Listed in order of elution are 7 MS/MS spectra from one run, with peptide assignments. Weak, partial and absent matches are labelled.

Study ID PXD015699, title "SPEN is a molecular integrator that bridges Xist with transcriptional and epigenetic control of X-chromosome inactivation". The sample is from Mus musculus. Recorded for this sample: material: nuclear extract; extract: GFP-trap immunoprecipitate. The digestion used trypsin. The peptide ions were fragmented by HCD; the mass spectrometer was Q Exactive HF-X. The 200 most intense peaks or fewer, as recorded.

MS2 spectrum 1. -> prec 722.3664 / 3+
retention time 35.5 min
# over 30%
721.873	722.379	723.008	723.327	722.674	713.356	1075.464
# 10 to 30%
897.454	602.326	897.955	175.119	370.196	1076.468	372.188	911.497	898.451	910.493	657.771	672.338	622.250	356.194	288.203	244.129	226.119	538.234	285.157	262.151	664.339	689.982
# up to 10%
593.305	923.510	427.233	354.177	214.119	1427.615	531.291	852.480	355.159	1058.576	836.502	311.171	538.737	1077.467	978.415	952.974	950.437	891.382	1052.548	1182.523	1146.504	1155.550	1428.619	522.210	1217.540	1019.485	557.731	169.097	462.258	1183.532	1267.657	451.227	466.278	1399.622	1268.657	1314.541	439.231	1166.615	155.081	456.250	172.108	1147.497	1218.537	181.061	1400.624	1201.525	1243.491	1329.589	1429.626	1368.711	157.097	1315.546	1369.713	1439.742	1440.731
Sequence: DKQPEQATTSN[+0.9840]QVASLYRK [likely] / DKQPEQATTSNQ[+0.9840]VASLYRK [unlikely]
Same sequence; the site is what is uncertain.
Protein match: DNA ligase 1 (Lig1, P37913)
Protein positions: 879-897
Organism: Mus musculus
Peak identities (best match):
* 897.454 = y16++
* 897.955 = y16++ 13C
* 372.188 = b3
* 898.451 = y16++ 13C2
* 244.129 = b2
* 226.119 = b2-H2O
* 354.177 = b3-H2O
* 531.291 = y9-H2O++
* 355.159 = b3-NH3
* 836.502 = y7
* 952.974 = y17-NH3++
* 1267.657 = y11
* 451.227 = b4-H2O
* 466.278 = y3
* 1268.657 = y11 13C
* 1166.615 = y10
* 1201.525 = b11
* 1329.589 = b12
* 1368.711 = y12
* 1369.713 = y12 13C
* 1439.742 = y13

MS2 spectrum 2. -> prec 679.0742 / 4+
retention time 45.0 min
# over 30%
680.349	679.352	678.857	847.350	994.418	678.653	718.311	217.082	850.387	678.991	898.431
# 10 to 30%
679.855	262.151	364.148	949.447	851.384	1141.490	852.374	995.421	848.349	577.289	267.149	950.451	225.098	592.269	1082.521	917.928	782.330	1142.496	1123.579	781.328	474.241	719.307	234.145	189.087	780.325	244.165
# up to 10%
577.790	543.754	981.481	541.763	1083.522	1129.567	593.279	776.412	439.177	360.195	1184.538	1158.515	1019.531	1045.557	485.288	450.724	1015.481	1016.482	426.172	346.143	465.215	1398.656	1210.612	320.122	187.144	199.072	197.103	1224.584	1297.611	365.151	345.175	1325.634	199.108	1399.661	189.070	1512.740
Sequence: AEKQVDTEEAGMVTAATASNVKAS[+79.9663]PK [possible] / AEKQVDTEEAGMVTAATAS[+79.9663]NVKASPK [unlikely]
Same sequence; the site is what is uncertain.
Peak identities (best match):
* 898.431 = y18-NH3++
* 1141.490 = b11-NH3
* 577.289 = y11++
* 1082.521 = y10
* 1142.496 = b11-NH3 13C
* 244.165 = y2
* 577.790 = y11++ 13C
* 981.481 = y9
* 541.763 = y10++
* 1083.522 = y10 13C
* 1184.538 = y23-NH3++
* 1158.515 = b11
* 1224.584 = y12
* 1325.634 = y13

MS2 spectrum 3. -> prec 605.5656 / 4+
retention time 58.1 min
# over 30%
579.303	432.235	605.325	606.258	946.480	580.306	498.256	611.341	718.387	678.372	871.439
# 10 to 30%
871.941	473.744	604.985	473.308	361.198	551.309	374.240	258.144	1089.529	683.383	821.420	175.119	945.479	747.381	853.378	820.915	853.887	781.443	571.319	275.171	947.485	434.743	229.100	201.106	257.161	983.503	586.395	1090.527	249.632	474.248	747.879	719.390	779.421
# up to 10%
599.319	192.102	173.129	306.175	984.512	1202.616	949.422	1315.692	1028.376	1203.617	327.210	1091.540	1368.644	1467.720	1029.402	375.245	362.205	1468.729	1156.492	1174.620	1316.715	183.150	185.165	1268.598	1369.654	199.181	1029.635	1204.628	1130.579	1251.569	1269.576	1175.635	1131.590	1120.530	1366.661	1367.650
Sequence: RGFAFVTFD[-18.0106]DHDTVDKIVVQK [unlikely] / RGFAFVTFDD[-18.0106]HDTVDKIVVQK [unlikely] / RGFAFVTFDDHD[-18.0106]TVDKIVVQK [unlikely]
Same sequence; the site is what is uncertain.
Peak identities (best match):
* 579.303 = b5
* 432.235 = b4
* 580.306 = b5 13C
* 678.372 = b6
* 871.439 = y15++
* 871.941 = y15++ 13C
* 473.308 = y4
* 361.198 = b3
* 551.309 = a5
* 374.240 = y3
* 258.144 = y2-NH3
* 821.420 = y14++ 13C
* 747.381 = y13++
* 853.378 = b15++
* 820.915 = y14++
* 853.887 = b15++ 13C
* 275.171 = y2
* 257.161 = y2-H2O
* 586.395 = y5
* 747.879 = y13++ 13C
* 779.421 = b7
* 375.245 = y3 13C
* 362.205 = b3 13C
* 1029.635 = y9
* 1120.530 = b10-H2O

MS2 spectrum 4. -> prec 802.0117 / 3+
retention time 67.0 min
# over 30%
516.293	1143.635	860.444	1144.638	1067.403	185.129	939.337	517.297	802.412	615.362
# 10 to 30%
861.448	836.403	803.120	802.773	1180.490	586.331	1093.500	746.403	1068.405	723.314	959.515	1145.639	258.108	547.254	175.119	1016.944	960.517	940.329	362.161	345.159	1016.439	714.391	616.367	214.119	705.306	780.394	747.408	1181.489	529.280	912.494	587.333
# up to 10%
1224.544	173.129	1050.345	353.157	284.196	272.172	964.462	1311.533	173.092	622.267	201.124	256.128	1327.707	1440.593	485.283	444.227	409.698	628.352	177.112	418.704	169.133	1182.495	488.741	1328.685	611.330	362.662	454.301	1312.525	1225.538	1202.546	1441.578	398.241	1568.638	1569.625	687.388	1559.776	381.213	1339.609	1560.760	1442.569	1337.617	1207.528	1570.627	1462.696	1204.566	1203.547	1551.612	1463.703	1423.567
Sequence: HQNQNTIQEMLQNCSD[-18.0106]CLM[+15.9949]R [unlikely] / HQNQNTIQEMLQNCS[-18.0106]DCLM[+15.9949]R [unlikely]
Same sequence; the site is what is uncertain.
Peak identities (best match):
* 1067.403 = y9
* 939.337 = y8
* 836.403 = b7
* 1180.490 = y10
* 1093.500 = b9
* 1068.405 = y9 13C
* 723.314 = b6
* 547.254 = b9++
* 175.119 = y1
* 362.161 = b6++
* 705.306 = b6-H2O
* 1181.489 = y10 13C
* 1224.544 = b10
* 353.157 = b6-H2O++
* 964.462 = b8
* 1311.533 = y11
* 622.267 = b5
* 1440.593 = y12
* 409.698 = b7-H2O++
* 418.704 = b7++
* 1182.495 = y10 13C2
* 362.662 = b6++ 13C
* 1312.525 = y11 13C
* 1225.538 = b10 13C
* 1568.638 = y13
* 1337.617 = b11
* 1207.528 = b10-NH3
* 1551.612 = y13-NH3
* 1423.567 = y12-NH3

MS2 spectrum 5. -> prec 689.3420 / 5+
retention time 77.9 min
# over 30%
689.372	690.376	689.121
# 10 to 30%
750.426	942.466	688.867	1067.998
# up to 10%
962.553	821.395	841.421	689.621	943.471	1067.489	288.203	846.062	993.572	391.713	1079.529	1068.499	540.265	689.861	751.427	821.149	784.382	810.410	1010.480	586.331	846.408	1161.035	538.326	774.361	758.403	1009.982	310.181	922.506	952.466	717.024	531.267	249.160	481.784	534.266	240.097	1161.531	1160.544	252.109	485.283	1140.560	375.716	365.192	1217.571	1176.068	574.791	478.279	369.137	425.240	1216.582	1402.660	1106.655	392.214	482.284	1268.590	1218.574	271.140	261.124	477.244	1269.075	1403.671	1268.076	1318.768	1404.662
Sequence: YPIEHGIITN[+0.9840]WDDIEKIWHHTFYNELR via the M+2 peak [likely] / YPIEHGIITNWDDIEKIWHHTFYNELR via the M+3 peak [unlikely]
Either deamidation, or the instrument picked a heavier isotope.
Protein match: Alpha-actin (Aa 40-375) (Acta1, Q61272)
Protein positions: 30-56
Organism: Mus musculus
Peak identities (best match):
* 942.466 = y7
* 841.421 = y6
* 943.471 = y7 13C
* 288.203 = y2
* 1079.529 = y8
* 540.265 = y8++
* 810.410 = b7
* 531.267 = y8-H2O++
* 534.266 = int PIEHG
* 1216.582 = y9
* 1402.660 = y10
* 261.124 = b2
* 477.244 = int PIEH
* 1403.671 = y10 13C

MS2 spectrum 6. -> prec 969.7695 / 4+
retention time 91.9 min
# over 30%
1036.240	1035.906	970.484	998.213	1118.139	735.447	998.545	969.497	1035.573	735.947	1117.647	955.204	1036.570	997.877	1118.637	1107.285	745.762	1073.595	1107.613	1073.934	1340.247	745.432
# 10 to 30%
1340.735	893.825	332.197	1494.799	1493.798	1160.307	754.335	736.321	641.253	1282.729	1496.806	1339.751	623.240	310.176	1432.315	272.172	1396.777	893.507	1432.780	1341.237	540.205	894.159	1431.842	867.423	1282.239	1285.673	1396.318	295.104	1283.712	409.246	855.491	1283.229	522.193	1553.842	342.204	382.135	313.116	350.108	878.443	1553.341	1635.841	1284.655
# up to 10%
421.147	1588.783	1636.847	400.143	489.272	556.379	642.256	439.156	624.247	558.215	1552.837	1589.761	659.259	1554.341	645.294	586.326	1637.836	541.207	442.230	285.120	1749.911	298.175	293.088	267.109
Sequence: D[-18.0106]GSASGTTLLEALDCILPPTRPTDKPLRLPLQDVYK [unlikely] / DGS[-18.0106]ASGTTLLEALDCILPPTRPTDKPLRLPLQDVYK [unlikely]
Same sequence; the site is what is uncertain.
Peak identities (best match):
* 1036.240 = y27+++ 13C2
* 1035.906 = y27+++ 13C
* 998.213 = y26+++ 13C
* 1118.139 = y19++ 13C
* 735.447 = y12++
* 998.545 = y26+++ 13C2
* 1035.573 = y27+++
* 735.947 = y12++ 13C
* 1117.647 = y19++
* 1036.570 = y27+++ 13C3
* 997.877 = y26+++
* 1118.637 = y19++ 13C2
* 745.762 = y19+++ 13C
* 1340.247 = y23++ 13C
* 745.432 = y19+++
* 754.335 = b9-H2O
* 641.253 = b8-H2O
* 1282.729 = y22++ 13C
* 1339.751 = y23++
* 310.176 = y2
* 893.507 = y23+++
* 540.205 = b7-H2O
* 867.423 = b10-H2O
* 1282.239 = y22++
* 295.104 = b4-H2O
* 409.246 = y3
* 1283.229 = y22++ 13C2
* 1553.842 = y27++ 13C2
* 382.135 = b5-H2O
* 313.116 = b4
* 1553.341 = y27++ 13C
* 400.143 = b5
* 642.256 = b8-H2O 13C
* 439.156 = b6-H2O
* 558.215 = b7
* 1552.837 = y27++
* 659.259 = b8
* 1554.341 = y27++ 13C3
* 541.207 = b7-H2O 13C
* 442.230 = int PTDK
* 285.120 = a4

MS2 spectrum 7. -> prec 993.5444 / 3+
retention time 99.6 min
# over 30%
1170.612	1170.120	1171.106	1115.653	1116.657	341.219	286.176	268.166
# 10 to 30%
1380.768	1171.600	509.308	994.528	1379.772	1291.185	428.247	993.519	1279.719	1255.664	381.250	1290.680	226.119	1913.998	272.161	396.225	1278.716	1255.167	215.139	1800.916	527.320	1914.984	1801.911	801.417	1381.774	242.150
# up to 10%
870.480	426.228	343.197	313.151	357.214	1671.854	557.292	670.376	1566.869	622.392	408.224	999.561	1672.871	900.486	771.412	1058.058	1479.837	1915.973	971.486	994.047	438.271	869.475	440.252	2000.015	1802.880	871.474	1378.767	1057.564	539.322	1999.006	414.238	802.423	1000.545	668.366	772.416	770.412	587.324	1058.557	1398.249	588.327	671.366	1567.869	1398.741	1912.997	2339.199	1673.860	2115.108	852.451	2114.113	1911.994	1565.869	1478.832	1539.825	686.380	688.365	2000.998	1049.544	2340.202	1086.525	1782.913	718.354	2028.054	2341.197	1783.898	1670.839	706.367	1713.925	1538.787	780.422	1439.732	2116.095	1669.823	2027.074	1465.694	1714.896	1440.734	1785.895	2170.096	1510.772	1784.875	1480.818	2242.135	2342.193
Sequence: AITIAGIPQSIIE[-18.0106]CVKQICVVM[+15.9949]LESPPK [possible]
Peak identities:
* 1170.612 = y21++ 13C
* 1170.120 = y21++
* 1171.106 = y21++ 13C2
* 341.219 = y3
* 286.176 = b3
* 268.166 = b3-H2O
* 1171.600 = y21++ 13C3
* 509.308 = b6-H2O
* 1291.185 = y24++ 13C
* 428.247 = y4
* 1255.664 = y23++ 13C
* 381.250 = b4-H2O
* 1290.680 = y24++
* 226.119 = int PQ
* 1913.998 = y17
* 396.225 = int GIPQ
* 1255.167 = y23++
* 215.139 = int IT
* 1800.916 = y16
* 527.320 = b6
* 1801.911 = y16 13C
* 242.150 = int QI
* 343.197 = int TIAG
* 313.151 = int PQS
* 1671.854 = y15-H2O
* 557.292 = y5
* 670.376 = y6
* 622.392 = b7-H2O
* 1672.871 = y15-H2O 13C
* 1058.058 = y19++ 13C
* 1057.564 = y19++
* 539.322 = int PQSII
* 1058.557 = y19++ 13C2
* 2339.199 = y21
* 1673.860 = y15-H2O 13C2
* 2115.108 = y19 13C
* 2114.113 = y19
* 2340.202 = y21 13C
* 1782.913 = y16-H2O
* 2341.197 = y21 13C2
* 2116.095 = y19 13C2
* 2027.074 = y18
* 2242.135 = y20
* 2342.193 = y21 13C3